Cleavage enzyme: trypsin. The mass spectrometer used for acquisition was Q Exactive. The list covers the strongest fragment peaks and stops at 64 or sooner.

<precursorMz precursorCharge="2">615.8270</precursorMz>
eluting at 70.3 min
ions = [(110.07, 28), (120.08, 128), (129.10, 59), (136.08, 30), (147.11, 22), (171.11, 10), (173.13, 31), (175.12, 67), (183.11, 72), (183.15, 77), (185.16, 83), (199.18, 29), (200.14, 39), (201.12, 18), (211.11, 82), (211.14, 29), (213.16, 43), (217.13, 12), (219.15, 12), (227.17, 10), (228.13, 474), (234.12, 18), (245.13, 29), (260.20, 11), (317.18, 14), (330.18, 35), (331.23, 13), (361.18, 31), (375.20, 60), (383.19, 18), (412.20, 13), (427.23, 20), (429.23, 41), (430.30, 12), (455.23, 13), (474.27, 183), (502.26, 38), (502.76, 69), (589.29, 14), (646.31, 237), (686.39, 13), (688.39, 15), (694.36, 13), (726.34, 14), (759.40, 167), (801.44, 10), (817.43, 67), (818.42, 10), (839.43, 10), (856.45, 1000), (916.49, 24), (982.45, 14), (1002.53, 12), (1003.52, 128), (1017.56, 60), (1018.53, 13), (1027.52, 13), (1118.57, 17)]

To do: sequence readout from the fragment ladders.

Precursor m/z 615.8270 at 2+ works out to 1229.639 Da neutral mass.

y series read C-terminus first; origin at water plus a proton (19.018):
y1 175.12: +156.10 = R
y(n) 361.18: +186.06 = a gap consistent with W, or A + D, or E + G
y(n) 474.27: +113.09 = L/I
y(n) 589.29: +115.02 = D
y(n) 646.31: +57.02 = G
y(n) 759.40: +113.09 = L/I
y(n) 856.45: +97.05 = P
y(n) 1003.52: +147.07 = F
Gap from the last y ion to MH+: 227.13 = a gap consistent with A + R, or L/I + N, or Q + V

b series (read from the N-terminus; start 1.007, a proton):
b2 228.13: +227.12 = a gap consistent with A + R, or L/I + N, or Q + V
b3 375.20: +147.07 = F

Together the steps give <227.12>FPLGDL<186.06>R, with each open stretch written as its mass. L = Leu or Ile.

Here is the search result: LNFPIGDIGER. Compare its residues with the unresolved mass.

LN weighs 227.127, for the gap of 227.12.
GE weighs 186.064, for the gap of 186.06.
Peptide mass: 1229.640 Da (calculated).

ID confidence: 99%
Marked peaks: {"856.45": "y8", "228.13": "b2", "646.31": "y6", "474.27": "y4", "759.40": "y7", "1003.52": "y9", "120.08": "imm(F)", "211.11": "b2-NH3", "183.15": "int. PI-CO", "175.12": "y1", "375.20": "b3", "200.14": "a2", "502.26": "y9++", "361.18": "y3", "245.13": "int. FP", "211.14": "int. PI", "383.19": "int. PIGD", "589.29": "y5", "455.23": "b4-NH3", "217.13": "int. FP-CO", "171.11": "int. IG", "839.43": "y8-NH3"}